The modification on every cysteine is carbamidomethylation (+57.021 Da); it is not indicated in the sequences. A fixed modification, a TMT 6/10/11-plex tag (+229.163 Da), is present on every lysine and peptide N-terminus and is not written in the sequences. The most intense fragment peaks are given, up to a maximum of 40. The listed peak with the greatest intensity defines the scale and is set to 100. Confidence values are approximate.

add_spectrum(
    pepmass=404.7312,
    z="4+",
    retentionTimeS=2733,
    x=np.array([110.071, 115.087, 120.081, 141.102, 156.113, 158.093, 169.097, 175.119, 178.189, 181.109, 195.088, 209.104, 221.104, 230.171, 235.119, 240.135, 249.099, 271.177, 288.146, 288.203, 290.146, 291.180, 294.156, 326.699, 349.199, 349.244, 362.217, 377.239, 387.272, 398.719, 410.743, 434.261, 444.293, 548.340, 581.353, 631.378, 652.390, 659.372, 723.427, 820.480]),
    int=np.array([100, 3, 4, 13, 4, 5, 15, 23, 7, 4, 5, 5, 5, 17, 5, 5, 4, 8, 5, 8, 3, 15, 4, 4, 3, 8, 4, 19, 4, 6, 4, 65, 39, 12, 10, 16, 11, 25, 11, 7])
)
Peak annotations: 175.119 [y1 +R], 288.203 [y2 +L], 387.272 [y3 +V], 444.293 [y4 +G], 581.353 [y5 +H], 291.180 [y5^2+], 652.390 [y6 +A], 326.699 [y6^2+], 723.427 [y7 +A], 362.217 [y7^2+], 820.480 [y8 +P], 410.743 [y8^2+], 377.239 [b1 +F], 434.261 [b2 +G], 659.372 [b4 +PQ], 398.719 [b5^2+ +H], 158.093 [y1-17], 271.177 [y2-17], 349.244 [a1], 631.378 [a4], 141.102 [int(PA-28)], 169.097 [int(PA)], 181.109 [int(AH-28)], 195.088 [int(HG)], 209.104 [int(AH)], 235.119 [int(HP)], 240.135 [int(PAA)], 294.156 [int(HGV)], 110.071 [imm. H], 120.081 [imm. F], 230.171 [cleaved tag]
Likeliest peptide: FGPQHPAAHGVLR
Match probability: 99%
Alternative assignments: none found
Modified residues: only the fixed ones | Matched intensity: 91% | Backbone bonds with an ion: 11 of 12 | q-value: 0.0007 | Protein: NADH dehydrogenase [ubiquinone] iron-sulfur protein 2, mitochondrial (NDUFS2, O75306) | Position in protein: 84-96 | Precursor neutral mass: 1614.896 Da

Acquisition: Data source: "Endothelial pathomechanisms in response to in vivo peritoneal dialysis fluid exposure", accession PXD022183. Organism(s): Homo sapiens. Micro-dissected arteriolar rings lysed in urea/thiourea/CHAPS buffer, FASP tryptic digestion, TMT 10-plex labelling, pooled, high-pH reverse-phase offline fractionation, low-pH nano-LC-MS/MS with data-dependent top-15 HCD on Orbitrap. The protease here was trypsin. The spectra come from Q Exactive, and fragmentation was by HCD.